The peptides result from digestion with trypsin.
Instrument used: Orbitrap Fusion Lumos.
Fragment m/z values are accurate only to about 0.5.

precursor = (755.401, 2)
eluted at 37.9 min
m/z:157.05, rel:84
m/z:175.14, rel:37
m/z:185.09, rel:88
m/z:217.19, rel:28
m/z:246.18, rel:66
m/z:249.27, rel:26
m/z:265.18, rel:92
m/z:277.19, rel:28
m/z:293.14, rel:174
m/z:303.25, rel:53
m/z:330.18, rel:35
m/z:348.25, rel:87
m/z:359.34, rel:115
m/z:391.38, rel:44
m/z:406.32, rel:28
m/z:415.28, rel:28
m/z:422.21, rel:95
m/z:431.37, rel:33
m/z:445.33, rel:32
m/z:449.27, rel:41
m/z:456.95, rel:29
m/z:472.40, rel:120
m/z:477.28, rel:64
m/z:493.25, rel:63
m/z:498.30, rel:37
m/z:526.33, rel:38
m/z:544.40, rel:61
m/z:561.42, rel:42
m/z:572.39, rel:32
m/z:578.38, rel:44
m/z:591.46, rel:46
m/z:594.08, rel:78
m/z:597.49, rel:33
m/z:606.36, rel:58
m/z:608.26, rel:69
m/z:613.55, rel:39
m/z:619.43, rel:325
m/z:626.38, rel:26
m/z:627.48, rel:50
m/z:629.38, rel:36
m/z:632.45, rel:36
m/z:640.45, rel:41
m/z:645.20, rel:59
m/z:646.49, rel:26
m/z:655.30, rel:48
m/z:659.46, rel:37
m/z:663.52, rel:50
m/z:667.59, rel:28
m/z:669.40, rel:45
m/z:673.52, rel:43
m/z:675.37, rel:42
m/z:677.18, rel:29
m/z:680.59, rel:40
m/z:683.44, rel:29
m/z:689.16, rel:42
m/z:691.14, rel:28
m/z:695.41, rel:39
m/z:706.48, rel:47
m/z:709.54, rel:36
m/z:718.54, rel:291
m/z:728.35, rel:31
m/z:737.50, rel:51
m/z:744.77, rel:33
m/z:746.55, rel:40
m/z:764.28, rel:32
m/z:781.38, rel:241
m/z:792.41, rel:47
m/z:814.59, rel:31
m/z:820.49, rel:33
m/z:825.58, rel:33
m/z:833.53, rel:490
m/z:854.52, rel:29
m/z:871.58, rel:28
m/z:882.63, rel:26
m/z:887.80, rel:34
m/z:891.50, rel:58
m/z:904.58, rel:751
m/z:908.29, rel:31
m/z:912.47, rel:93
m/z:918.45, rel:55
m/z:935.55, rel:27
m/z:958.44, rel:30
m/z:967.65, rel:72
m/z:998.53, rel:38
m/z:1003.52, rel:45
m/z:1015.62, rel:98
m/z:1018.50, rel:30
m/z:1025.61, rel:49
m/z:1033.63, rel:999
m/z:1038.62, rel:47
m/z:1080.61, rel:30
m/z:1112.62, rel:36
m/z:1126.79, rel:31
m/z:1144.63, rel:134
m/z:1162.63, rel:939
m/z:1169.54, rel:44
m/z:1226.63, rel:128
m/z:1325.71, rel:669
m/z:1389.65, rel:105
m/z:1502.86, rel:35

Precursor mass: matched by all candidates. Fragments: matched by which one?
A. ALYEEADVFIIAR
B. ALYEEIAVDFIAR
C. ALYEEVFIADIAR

Which one? A, ALYEEADVFIIAR.

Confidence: near certain, 99%
Fragment ions: [(1033.63, "y9"), (1162.63, "y10"), (904.58, "y8"), (1325.71, "y11"), (833.53, "y7"), (619.43, "y5"), (718.54, "y6"), (1144.63, "y10-H2O"), (472.40, "y4"), (359.34, "y3"), (1015.62, "y9-H2O"), (185.09, "b2"), (348.25, "b3"), (157.05, "a2 or y1-H2O"), (246.18, "y2"), (477.28, "b4"), (606.36, "b5"), (891.50, "b8"), (1038.62, "b9"), (792.41, "b7"), (578.38, "a5"), (449.27, "a4"), (175.14, "y1"), (330.18, "b3-H2O")]